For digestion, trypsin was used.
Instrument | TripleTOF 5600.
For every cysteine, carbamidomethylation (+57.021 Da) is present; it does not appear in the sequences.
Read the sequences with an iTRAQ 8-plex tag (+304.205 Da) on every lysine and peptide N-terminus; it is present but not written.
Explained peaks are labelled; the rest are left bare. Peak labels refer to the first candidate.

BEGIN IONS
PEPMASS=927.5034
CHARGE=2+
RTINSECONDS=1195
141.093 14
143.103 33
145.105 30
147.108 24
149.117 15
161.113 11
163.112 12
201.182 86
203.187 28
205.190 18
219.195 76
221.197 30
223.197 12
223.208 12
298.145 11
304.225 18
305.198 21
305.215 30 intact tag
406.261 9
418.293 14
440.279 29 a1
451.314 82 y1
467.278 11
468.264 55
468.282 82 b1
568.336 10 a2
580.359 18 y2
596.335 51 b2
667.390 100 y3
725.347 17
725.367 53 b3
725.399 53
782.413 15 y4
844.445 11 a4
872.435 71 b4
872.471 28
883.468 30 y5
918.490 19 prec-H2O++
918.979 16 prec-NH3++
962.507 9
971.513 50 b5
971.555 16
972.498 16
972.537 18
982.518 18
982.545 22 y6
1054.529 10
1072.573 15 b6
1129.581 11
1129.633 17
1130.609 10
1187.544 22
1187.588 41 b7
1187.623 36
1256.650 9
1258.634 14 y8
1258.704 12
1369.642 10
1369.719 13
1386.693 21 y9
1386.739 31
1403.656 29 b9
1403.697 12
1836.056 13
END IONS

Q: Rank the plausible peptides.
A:
1. YQEFVTDSEK, high

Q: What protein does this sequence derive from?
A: Uncharacterized protein (Ahy_A07g037359, A0A445CIH8), residues 651 to 660.

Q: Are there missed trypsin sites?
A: The peptide contains none.